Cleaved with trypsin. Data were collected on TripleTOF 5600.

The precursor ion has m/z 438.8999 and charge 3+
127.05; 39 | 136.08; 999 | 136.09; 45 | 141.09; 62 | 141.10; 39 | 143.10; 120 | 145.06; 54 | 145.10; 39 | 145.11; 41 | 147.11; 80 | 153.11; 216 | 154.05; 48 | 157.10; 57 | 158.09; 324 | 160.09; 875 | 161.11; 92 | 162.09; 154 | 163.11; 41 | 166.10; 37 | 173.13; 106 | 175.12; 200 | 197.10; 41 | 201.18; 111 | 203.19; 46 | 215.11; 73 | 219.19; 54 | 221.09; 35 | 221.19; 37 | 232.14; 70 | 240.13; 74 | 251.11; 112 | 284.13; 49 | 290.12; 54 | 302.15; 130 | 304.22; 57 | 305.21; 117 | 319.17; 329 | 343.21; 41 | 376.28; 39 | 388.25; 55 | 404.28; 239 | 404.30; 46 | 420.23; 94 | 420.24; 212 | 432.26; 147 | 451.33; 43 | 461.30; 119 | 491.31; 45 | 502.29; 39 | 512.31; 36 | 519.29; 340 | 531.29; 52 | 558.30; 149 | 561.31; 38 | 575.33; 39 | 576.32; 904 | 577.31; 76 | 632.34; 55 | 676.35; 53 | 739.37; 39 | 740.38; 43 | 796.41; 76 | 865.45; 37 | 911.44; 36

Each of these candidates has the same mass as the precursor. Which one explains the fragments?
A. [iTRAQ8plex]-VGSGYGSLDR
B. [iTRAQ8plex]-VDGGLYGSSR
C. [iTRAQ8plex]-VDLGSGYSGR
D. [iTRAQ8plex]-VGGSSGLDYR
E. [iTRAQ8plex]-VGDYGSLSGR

The answer is [iTRAQ8plex]-VGDYGSLSGR, option E.

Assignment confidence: very high, 99%
Fragment matches:
m/z 136.08: imm. Y
m/z 576.32: b3
m/z 160.09: y3(2+)
m/z 519.29: y5
m/z 319.17: y3
m/z 158.09: y1-NH3
m/z 404.28: b1
m/z 175.12: y1
m/z 558.30: y6-H2O
m/z 432.26: y4
m/z 302.15: y3-NH3
m/z 461.30: b2
m/z 796.41: b5
m/z 215.11: y2-NH3
m/z 232.14: y2
m/z 145.06: int GS
m/z 739.37: y7
m/z 376.28: a1
m/z 911.44: y9